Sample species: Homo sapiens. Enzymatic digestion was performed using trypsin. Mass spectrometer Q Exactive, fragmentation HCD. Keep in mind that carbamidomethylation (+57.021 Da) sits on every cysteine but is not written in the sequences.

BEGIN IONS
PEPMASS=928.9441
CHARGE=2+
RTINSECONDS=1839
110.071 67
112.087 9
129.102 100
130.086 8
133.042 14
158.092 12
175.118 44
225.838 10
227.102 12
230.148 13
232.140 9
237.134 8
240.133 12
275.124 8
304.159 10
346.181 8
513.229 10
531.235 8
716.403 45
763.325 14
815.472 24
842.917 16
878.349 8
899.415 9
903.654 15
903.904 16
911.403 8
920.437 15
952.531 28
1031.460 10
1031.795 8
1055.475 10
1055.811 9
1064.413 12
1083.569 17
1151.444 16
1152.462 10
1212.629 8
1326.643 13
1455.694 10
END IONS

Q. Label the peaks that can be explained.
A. Imm-H at 110.07, y(7)+ at 716.40, y(1)+ at 175.12, y(9)+ at 952.53, y(8)+ at 815.47, y(10)+ at 1083.57, y(15)++ at 842.92, p-NH3++ at 920.44, y(12)+ at 1326.64, internal TK at 230.15, y(1)-NH3+ at 158.09, y(13)+ at 1455.69, b(5)-H2O+ at 513.23, Imm-R-NH3 at 112.09, y(2)+ at 232.14, y(3)+ at 346.18, internal HV at 237.13, b(5)+ at 531.24, y(11)+ at 1212.63

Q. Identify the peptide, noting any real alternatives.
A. GDTKENEMHVGSLLNGR (confidence 99%)